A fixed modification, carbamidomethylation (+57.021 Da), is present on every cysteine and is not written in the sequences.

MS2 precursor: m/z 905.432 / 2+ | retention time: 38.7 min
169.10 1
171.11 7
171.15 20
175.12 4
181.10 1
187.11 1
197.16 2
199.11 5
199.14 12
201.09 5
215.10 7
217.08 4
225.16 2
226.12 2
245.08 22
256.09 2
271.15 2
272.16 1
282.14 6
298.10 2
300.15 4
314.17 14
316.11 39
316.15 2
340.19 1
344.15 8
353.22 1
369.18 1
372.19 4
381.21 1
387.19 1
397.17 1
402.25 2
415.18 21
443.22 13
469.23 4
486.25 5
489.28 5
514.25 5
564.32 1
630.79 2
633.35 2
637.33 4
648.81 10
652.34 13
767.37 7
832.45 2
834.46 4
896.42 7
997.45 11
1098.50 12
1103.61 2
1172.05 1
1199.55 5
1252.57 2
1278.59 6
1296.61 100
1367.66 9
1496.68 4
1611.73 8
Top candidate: VVDEAPTTTEDYSGGLR (50%); VVDEAPTTTEDYSGGIR (50%)
These differ only by I and L, which have the same mass.
Observed mass: 1808.849 Da
Identified fragments (top candidate):
169.10 internal-AP
171.11 internal-GL
171.15 a2
175.12 y1
181.10 internal-PT-H2O
187.11 internal-VD-CO
199.11 internal-PT
199.14 b2
201.09 internal-EA
215.10 internal-VD
217.08 internal-DE-CO
245.08 internal-DE
282.14 internal-PTT-H2O
298.10 internal-DEA-H2O
300.15 internal-PTT
314.17 b3
316.11 internal-DEA
344.15 internal-VDE
402.25 y4
415.18 internal-VDEA
443.22 b4
486.25 a5
489.28 y5
514.25 b5
648.81 y12^2+
652.34 y6
767.37 y7
896.42 y8
997.45 y9
1098.50 y10
1199.55 y11
1278.59 y12-H2O
1296.61 y12
1367.66 y13
1496.68 y14
1611.73 y15

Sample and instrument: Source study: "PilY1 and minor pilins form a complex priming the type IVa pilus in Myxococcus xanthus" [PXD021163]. Sample source (organism): Myxococcus xanthus DK 1622. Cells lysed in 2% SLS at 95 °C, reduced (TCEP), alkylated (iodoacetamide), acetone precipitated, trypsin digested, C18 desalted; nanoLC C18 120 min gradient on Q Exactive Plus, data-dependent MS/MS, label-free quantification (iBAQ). Conditions of this sample: strain: DK1622 derivative. Cleaved with trypsin.